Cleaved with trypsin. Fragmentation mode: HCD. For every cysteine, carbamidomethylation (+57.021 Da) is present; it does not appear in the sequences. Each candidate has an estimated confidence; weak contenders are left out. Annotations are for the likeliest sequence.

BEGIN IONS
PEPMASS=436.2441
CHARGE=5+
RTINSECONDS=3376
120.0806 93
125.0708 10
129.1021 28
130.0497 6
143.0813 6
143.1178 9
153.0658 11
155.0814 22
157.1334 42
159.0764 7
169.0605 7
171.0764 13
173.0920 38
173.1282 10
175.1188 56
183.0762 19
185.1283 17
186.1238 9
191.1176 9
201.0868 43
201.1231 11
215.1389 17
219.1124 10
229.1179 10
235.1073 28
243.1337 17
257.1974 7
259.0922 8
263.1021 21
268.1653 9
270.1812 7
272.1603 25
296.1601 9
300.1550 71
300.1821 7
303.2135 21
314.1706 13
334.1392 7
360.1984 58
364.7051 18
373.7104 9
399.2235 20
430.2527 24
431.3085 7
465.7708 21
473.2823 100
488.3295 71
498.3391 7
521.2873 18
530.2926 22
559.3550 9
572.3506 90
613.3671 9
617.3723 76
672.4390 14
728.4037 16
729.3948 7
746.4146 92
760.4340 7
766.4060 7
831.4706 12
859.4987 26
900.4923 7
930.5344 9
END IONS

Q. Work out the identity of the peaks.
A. 120.0806 = Imm-F | 746.4146 = y6 | 617.3723 = y5 | 488.3295 = y4 | 300.1550 = internal VEA | 175.1188 = y1 | 201.0868 = internal EA | 157.1334 = internal AL-CO | 173.0920 = internal EA-CO | 235.1073 = internal DF-CO | 129.1021 = b2(2+) | 859.4987 = y7 | 430.2527 = y7(2+) | 530.2926 = y9(2+) | 263.1021 = internal DF | 303.2135 = y2 | 465.7708 = y8(2+) | 183.0762 = internal EA-H2O | 521.2873 = y9-H2O(2+) | 364.7051 = y6-H2O(2+) | 243.1337 = internal LE | 215.1389 = internal LE-CO | 185.1283 = internal AL | 728.4037 = y6-H2O | 314.1706 = internal EAL | 831.4706 = b7 | 201.1231 = internal TV | 219.1124 = internal FA | 229.1179 = internal VE | 173.1282 = internal TV-CO | 930.5344 = y8 | 191.1176 = internal FA-CO | 296.1601 = internal EAL-H2O | 373.7104 = y6(2+) | 186.1238 = internal GK | 613.3671 = b5 | 259.0922 = internal EE | 159.0764 = internal AS | 498.3391 = b4 | 760.4340 = b6 | 334.1392 = internal DFA | 729.3948 = y6-NH3 | 900.4923 = b8-H2O | 431.3085 = y3 | 257.1974 = b2 | 300.1821 = y5-H2O(2+)

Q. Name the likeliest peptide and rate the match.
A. KKLQDFASTVEALEEGKKR
Match confidence: 99%
Alternative assignments: nothing close

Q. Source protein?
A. Myosin-11 (MYH11, P35749), residues 1378 to 1396.